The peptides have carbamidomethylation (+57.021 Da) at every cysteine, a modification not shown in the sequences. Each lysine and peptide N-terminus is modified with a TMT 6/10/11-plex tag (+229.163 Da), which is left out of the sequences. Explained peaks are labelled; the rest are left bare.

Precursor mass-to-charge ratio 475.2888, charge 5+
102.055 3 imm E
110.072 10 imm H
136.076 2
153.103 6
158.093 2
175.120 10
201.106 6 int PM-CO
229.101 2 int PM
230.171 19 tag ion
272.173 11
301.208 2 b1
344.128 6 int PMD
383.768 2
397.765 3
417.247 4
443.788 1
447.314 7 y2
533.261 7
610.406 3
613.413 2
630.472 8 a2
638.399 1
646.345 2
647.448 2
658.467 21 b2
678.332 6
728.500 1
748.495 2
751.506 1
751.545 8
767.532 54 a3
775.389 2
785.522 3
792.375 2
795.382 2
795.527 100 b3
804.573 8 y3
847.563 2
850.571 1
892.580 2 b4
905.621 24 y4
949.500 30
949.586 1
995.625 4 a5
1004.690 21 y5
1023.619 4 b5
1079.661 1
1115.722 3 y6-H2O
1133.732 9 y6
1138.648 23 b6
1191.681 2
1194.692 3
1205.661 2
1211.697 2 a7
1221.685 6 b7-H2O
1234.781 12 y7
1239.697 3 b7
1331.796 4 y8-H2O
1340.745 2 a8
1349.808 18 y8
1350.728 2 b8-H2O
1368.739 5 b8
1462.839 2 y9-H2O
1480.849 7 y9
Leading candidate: AKHPMDTEVTKAK (confidence 99%)
Monoisotopic mass: 2371.4069 Da
Intensity explained: 76%
Cleavages seen: 11 of 12
From protein: AP-2 complex subunit alpha-2 (AP2A2, O94973)
Residues: 857-869
Order not fixed by the main ion series: A12-K13

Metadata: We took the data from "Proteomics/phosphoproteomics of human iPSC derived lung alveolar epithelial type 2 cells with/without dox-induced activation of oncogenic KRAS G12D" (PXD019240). Sample: Homo sapiens. Conditions of this sample: strain: iPSC line with NKX2-1 GFP and SFTPC tdTomato reporters; material: iPSC-derived alveolar epithelial type 2 cells; genotype: doxycycline-inducible KRAS G12D in AAVS1; extract: whole proteome; tmt mix: doxycycline vs vehicle. enzyme=trypsin. The spectra were recorded on Q Exactive HF-X. Fragment peaks have been charge-reduced to 1+ wherever their charge could be determined.